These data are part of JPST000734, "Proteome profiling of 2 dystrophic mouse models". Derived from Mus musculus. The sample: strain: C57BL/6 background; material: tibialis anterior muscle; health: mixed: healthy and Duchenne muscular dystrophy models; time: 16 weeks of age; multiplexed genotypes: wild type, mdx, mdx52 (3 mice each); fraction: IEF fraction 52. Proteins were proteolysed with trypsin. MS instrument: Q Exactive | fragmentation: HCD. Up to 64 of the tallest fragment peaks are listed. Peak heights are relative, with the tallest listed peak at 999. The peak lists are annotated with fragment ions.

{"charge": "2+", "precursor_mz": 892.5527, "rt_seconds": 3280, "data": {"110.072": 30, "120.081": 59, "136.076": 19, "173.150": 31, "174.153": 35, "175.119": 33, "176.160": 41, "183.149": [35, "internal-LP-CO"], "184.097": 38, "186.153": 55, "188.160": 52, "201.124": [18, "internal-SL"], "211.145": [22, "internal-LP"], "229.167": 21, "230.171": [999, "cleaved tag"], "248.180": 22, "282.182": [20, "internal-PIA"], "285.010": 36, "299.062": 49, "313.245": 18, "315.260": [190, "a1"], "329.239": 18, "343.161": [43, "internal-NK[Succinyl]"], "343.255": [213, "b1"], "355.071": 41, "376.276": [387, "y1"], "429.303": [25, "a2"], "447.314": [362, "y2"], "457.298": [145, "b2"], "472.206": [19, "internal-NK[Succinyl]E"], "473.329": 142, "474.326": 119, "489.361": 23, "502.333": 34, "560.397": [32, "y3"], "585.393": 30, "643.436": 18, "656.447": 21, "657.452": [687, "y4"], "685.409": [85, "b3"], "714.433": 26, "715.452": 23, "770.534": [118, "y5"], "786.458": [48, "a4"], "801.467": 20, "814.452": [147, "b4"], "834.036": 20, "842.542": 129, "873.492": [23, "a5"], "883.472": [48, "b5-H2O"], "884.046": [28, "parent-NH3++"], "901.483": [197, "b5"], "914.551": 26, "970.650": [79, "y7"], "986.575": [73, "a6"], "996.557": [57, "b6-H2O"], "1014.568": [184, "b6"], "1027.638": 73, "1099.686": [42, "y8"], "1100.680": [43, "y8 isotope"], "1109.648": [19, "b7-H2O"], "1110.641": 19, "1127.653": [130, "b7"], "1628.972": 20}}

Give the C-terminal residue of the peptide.
Lysine, written K.

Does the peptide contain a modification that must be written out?
Yes; a TMT 6/10/11-plex tag on the N-terminus, succinylation on K3 and a TMT 6/10/11-plex tag on K11.

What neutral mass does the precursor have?
Neutral mass = 2 × (m/z − 1.00728) = 1783.091 Da.

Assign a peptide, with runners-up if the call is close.
#1 [TMT6plex]-INK[Succinyl]ESLLPIAK[TMT6plex] (prob. 0.90)

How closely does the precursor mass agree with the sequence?
theoretical_mz=892.5503; error=+2.7 ppm.

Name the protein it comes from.
UTP--glucose-1-phosphate uridylyltransferase (Ugp2, Q91ZJ5), residues 196 to 206.

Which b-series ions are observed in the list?
b1, b2, b3, b4, b5, b6 and b7.

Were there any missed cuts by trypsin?
Count: 0.